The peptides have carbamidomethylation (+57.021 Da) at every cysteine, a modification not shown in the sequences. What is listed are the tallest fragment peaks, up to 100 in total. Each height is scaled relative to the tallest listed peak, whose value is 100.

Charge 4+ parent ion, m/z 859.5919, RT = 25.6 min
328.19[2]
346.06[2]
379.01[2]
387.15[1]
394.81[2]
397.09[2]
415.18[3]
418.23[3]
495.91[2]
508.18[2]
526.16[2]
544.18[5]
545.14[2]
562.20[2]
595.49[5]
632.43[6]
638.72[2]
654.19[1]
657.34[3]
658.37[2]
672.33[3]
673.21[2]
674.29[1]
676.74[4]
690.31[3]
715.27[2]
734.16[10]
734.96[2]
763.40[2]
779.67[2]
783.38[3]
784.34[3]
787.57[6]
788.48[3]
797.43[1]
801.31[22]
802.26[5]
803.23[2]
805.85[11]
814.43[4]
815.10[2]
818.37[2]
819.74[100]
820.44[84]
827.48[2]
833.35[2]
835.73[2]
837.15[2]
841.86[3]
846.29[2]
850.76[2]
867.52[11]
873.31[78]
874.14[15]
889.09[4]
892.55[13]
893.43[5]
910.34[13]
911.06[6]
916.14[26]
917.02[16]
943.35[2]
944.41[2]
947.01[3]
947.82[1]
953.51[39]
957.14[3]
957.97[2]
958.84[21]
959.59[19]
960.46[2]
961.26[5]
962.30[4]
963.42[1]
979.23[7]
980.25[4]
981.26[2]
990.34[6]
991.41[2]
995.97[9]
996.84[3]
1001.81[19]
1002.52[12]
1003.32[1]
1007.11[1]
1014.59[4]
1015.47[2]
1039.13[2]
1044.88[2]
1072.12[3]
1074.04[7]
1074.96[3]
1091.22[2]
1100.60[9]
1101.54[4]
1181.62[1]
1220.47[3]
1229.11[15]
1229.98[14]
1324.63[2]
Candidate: ESSEEQECPCGDDEPESHIDDSDMPDGLKK (confidence 99%)
Formula: C135H207N37O62S3 | Calculated mass: 3434.3344 Da | Error: +1.2 ppm | Matched intensity: 46% | Source protein: Uncharacterized protein (B2M23_07320, A0AAC9QTN0) | Residues: 68-97 | Species: Eubacterium limosum | Observed mass: 3434.338 Da | Order not fixed by the main ion series: E1-E4, P9-C10, P15-I19, S22-D23, P25-K30
Identified fragments: 657.34 = y(6); 690.31 = b(6); 734.16 = y(20)+++; 801.31 = b(7)-H2O; 819.74 = y(22)+++; 873.31 = y(23)+++; 892.55 = y(16)++; 916.14 = y(24)+++; 957.14 = y(17)++; 958.84 = y(25)+++; 961.26 = b(8)-H2O; 979.23 = b(8); 980.25 = b(8) isotope; 990.34 = y(9); 991.41 = y(9) isotope; 1001.81 = y(26)+++; 1014.59 = y(18)++; 1072.12 = y(19)++; 1100.60 = y(20)++; 1220.47 = y(11); 1229.11 = y(22)++; 1324.63 = b(23)++

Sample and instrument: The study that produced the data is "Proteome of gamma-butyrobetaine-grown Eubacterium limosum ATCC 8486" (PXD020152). The sample under study is from Eubacterium limosum. Conditions of this sample: strain: ATCC 8486; genome: CP019962.1; material: cells; treatment: gamma-butyrobetaine as growth substrate; dose: 50 mM; medium: defined anaerobic low salt medium. Digestion was done with trypsin. The data come from Orbitrap Fusion. Fragment masses are of low resolution, good to about 0.5 m/z.